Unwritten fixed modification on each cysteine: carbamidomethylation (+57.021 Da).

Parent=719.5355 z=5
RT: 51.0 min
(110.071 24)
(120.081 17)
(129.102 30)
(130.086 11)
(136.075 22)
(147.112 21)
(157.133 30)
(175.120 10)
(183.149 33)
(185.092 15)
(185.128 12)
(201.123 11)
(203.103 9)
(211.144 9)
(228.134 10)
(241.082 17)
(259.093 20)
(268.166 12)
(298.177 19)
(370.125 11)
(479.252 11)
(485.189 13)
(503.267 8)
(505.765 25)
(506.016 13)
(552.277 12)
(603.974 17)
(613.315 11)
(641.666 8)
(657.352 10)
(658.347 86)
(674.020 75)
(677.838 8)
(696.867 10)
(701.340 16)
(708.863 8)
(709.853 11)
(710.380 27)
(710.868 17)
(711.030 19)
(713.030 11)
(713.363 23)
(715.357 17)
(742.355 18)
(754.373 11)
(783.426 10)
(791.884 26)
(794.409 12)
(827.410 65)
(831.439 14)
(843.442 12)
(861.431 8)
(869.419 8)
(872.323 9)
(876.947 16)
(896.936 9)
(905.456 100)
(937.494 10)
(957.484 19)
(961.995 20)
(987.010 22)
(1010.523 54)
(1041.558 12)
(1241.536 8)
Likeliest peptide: TTIPEEEEEEEEEPIGVAVEEERFHQQGAPR
How sure: probable
Elemental formula: C152H233N41O60
Monoisotopic mass: 3592.6441 Da
Mass error: -0.8 ppm
Matched intensity: 50%
Backbone bonds with an ion: 11 of 30
Protein match: Lamin-B1 (Lmnb1, P14733)
Position in protein: 549-579
Residues the ladder does not order: I3-E13, E22-P30
Peak assignments: 175.120 [y1], 613.315 [y10²⁺], 677.838 [y11²⁺], 742.355 [y12²⁺], 791.884 [y13²⁺], 827.410 [y14²⁺], 876.947 [y15²⁺], 905.456 [y16²⁺], 603.974 [y16³⁺], 961.995 [y17²⁺], 641.666 [y17³⁺], 1010.523 [y18²⁺], 674.020 [y18³⁺], 203.103 [b2], 896.936 [y16-NH3²⁺], 185.092 [b2-H2O], 298.177 [b3-H2O], 183.149 [int(IP-CO)], 211.144 [int(IP)], 228.134 [int(GVA)], 241.082 [int(EE-H2O)], 259.093 [int(EE)], 268.166 [int(PIG)], 485.189 [int(PEEE)], 110.071 [imm. H], 120.081 [imm. F]

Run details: Species in the dataset: Homo sapiens and Mus musculus. The sample: strain: C57BL/6; material: cerebellum; genotype: wild type; extract: whole tissue lysate (8 M urea); method: Orbitrap Exploris 480. Protease used: trypsin. Fragmentation method: HCD.